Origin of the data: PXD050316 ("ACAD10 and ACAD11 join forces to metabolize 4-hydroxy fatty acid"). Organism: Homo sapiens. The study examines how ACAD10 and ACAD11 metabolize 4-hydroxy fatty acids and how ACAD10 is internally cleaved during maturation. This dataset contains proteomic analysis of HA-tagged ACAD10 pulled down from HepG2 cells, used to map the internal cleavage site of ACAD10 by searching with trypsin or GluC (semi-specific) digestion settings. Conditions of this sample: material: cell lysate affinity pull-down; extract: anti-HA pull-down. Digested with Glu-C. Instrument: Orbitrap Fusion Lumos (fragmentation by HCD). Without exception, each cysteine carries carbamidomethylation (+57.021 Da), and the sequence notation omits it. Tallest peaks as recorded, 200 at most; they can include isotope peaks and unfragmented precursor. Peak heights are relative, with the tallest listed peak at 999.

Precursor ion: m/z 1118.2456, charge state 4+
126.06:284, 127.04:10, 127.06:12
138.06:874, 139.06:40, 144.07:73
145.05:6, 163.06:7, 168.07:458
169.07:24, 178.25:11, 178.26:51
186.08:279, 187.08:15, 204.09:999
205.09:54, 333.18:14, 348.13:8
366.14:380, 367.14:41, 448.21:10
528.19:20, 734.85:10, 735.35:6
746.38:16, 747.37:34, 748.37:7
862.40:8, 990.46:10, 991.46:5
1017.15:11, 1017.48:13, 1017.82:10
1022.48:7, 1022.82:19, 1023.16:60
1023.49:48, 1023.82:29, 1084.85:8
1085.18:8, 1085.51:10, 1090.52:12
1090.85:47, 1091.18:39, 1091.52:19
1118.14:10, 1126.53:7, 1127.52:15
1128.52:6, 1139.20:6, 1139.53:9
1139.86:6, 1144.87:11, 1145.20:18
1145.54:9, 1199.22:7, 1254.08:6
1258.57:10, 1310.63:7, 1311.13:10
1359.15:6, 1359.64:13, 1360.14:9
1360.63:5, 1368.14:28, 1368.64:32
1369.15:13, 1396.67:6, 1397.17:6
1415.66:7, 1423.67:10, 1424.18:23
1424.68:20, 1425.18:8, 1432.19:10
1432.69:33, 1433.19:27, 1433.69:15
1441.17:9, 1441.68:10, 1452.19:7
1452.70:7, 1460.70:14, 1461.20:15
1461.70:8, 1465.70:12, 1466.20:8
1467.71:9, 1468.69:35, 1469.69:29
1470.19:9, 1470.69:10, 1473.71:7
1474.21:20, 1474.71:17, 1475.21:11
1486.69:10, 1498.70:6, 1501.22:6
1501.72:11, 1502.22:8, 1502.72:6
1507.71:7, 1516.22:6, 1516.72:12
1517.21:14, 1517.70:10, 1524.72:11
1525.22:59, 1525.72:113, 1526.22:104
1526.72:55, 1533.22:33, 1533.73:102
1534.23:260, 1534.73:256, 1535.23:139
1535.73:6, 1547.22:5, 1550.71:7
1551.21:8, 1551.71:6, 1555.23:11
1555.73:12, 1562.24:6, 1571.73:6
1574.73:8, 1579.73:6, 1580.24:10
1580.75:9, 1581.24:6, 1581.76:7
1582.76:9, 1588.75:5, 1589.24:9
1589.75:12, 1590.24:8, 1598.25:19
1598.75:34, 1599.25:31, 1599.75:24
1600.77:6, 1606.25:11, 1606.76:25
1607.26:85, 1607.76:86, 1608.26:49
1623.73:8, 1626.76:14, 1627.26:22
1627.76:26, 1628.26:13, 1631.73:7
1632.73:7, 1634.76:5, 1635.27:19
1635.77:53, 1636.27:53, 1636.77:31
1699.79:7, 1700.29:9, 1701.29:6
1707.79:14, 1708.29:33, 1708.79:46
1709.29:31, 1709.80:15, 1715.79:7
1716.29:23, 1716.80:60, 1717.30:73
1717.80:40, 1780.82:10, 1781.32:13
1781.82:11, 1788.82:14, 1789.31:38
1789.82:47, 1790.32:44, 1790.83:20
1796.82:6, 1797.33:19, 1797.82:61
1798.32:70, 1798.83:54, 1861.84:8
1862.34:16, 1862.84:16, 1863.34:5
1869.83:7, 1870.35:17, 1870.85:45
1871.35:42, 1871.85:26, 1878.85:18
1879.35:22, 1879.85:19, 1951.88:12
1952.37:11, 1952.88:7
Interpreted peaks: none made
Proposed peptide: no peptide assigned